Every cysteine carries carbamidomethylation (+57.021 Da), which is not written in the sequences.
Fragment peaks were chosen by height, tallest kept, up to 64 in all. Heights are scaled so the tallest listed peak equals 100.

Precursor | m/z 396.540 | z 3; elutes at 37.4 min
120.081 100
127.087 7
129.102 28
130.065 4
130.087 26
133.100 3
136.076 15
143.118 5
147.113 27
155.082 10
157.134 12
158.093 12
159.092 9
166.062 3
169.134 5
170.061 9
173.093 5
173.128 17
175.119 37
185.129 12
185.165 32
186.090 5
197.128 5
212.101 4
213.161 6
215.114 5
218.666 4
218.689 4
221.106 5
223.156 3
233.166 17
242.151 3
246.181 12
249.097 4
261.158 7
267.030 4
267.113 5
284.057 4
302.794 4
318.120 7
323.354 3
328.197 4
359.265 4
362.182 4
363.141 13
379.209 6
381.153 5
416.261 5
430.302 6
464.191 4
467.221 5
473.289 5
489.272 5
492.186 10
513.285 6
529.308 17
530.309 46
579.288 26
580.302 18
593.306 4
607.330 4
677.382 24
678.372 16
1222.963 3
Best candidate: ENHEFTALVK (high, 99%)
Mods: none
Chemical formula: C53H82N14O17
Backbone bonds with an ion: 5 of 9
From protein: Xaa-Pro dipeptidase (pepQ, B4EWE3)
Residues: 267-276
Organism: Proteus mirabilis
Measured neutral mass: 1186.598 Da
Assigned peaks:
120.081 100 immonium F
127.087 7 none
129.102 28 y1-H2O+
130.065 4 none
130.087 26 y1-NH3+
133.100 3 none
136.076 15 none
143.118 5 none
147.113 27 y1+
155.082 10 none
157.134 12 none
158.093 12 none
159.092 9 none
166.062 3 none
169.134 5 none
170.061 9 none
173.093 5 none
173.128 17 none
175.119 37 none
185.129 12 none
185.165 32 none
186.090 5 none
197.128 5 none
212.101 4 none
213.161 6 none
215.114 5 none
218.666 4 none
218.689 4 none
221.106 5 none
223.156 3 none
233.166 17 none
242.151 3 none
246.181 12 y2+
249.097 4 none
261.158 7 none
267.030 4 none
267.113 5 none
284.057 4 none
302.794 4 none
318.120 7 none
323.354 3 none
328.197 4 none
359.265 4 y3+
362.182 4 none
363.141 13 b3-H2O+
379.209 6 none
381.153 5 b3+
416.261 5 none
430.302 6 y4+
464.191 4 none
467.221 5 none
473.289 5 none
489.272 5 none
492.186 10 b4-H2O+
513.285 6 none
529.308 17 none
530.309 46 none
579.288 26 none
580.302 18 none
593.306 4 none
607.330 4 none
677.382 24 none
678.372 16 none
1222.963 3 none

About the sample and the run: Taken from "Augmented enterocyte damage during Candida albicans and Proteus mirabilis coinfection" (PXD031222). Species in the dataset: Candida albicans and Proteus mirabilis HI4320. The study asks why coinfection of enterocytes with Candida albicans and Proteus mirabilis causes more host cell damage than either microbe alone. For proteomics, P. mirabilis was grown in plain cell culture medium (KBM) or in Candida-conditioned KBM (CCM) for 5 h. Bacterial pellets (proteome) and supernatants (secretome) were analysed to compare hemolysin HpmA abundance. Experimental condition: strain: HI4320; medium: KBM cell culture medium; treatment: none (unconditioned medium); time: 5 h. enzyme=trypsin. Mass spectrometer: Q Exactive HF.